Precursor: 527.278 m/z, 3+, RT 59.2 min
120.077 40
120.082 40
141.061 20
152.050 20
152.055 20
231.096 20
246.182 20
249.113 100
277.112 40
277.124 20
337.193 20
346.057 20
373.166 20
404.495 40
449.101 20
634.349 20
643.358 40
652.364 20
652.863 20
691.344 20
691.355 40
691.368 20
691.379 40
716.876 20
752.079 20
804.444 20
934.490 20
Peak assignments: y2 (246.182); y6 (634.349); y7 (691.368); y8 (804.444); y12²⁺ (652.364); y13²⁺ (716.876); y12-H2O²⁺ (643.358); imm(F) (120.082); y12²⁺ M+1 (652.863)
First choice: FEELKELGTESAVK (90%)
Modifications: none | Formula: C70H114N16O25 | Calculated monoisotopic mass: 1578.8141 Da | Bond coverage: 6 of 13 | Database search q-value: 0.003 | Protein match: Obg-like ATPase 1 (CHLRE_02g104900v5, A8I495) | Neutral mass: 1578.812 Da | Stretches of unproven order: E3-E6, T9-A12, V13-K14

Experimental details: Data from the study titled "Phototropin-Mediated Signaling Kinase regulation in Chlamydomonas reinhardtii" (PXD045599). In terms of species, the sample is from Chlamydomonas reinhardtii. Digest: trypsin. Mass spectrometer: TripleTOF 5600.